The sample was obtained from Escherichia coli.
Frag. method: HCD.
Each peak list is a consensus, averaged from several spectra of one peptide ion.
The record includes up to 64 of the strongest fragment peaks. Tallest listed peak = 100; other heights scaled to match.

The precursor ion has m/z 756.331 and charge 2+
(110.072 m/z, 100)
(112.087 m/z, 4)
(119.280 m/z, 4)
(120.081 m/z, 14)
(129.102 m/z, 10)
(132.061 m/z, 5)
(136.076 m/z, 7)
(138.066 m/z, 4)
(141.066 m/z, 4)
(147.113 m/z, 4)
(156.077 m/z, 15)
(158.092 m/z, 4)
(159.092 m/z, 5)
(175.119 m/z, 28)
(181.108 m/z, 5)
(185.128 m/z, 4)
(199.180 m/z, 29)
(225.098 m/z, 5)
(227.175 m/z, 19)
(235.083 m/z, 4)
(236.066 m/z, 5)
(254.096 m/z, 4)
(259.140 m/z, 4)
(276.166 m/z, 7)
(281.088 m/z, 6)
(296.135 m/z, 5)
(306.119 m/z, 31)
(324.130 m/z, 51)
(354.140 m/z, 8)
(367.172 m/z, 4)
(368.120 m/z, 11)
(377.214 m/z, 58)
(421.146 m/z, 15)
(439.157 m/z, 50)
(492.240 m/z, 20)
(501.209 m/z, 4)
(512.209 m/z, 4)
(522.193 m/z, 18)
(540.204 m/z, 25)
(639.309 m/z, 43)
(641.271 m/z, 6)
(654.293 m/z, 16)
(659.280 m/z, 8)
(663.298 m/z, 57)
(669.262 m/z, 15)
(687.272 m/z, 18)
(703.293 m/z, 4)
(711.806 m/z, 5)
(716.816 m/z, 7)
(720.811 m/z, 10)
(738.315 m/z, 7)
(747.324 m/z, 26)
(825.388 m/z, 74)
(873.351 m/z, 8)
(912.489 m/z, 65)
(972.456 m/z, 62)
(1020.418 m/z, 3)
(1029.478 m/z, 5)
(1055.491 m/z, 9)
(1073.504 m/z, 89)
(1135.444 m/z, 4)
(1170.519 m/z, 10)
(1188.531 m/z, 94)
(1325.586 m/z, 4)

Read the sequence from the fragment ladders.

Precursor neutral mass is 1510.647 Da (m/z 756.331, charge state 2+).

In the y series, reading runs from the C-terminus and begins at water plus a proton (19.018):
y1 175.119: +156.101 = R
y2 276.166: +101.047 = T
y3 377.214: +101.048 = T
y4 492.240: +115.026 = D
y5 639.309: +147.069 = F
y6 825.388: +186.079 = W
y7 972.456: +147.068 = F
y8 1073.504: +101.048 = T
y9 1188.531: +115.027 = D
y10 1325.586: +137.055 = H
MH+ - last y ion: 186.07 = perhaps W, or A + D, or E + G (order unknown)

The b series is read from the N-terminus and starts from a proton (1.007):
b(n) 324.130: +323.123 = perhaps H + W (order unknown)
b(n) 439.157: +115.027 = D
b(n) 540.204: +101.047 = T
b(n) 687.272: +147.068 = F
b(n) 873.351: +186.079 = W
b(n) 1020.418: +147.067 = F
b(n) 1135.444: +115.026 = D
Taking water and the last b ion from MH+ leaves 358.20 = a gap, not read here

What the steps support is {186.07}HDTFWFDTTR; they leave the rest open.

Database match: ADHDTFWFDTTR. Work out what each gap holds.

- AD: calculated 186.064, observed 186.07
Whole peptide: calculated 1510.648 Da, measured 1510.647.

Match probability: 0.99
What each peak is: 175.12 = y1, 276.17 = y2, 377.21 = y3, 492.24 = y4, 639.31 = y5, 825.39 = y6, 972.46 = y7, 1073.50 = y8, 1188.53 = y9, 1325.59 = y10, 663.30 = y10(2+), 720.81 = y11(2+), 324.13 = b3, 439.16 = b4, 540.20 = b5, 687.27 = b6, 873.35 = b7, 1020.42 = b8, 1135.44 = b9, 158.09 = y1-17, 259.14 = y2-17, 1055.49 = y8-18, 1170.52 = y9-18, 654.29 = y10-18(2+), 711.81 = y11-18(2+), 306.12 = b3-18, 421.15 = b4-18, 522.19 = b5-18, 296.14 = a3, 512.21 = a5, 659.28 = a6, 747.32 = precursor-18(2+), 354.14 = HDT internal, 368.12 = DHD internal, 501.21 = HDTF internal, 110.07 = imm(H), 112.09 = imm(R-17), 120.08 = imm(F), 159.09 = imm(W)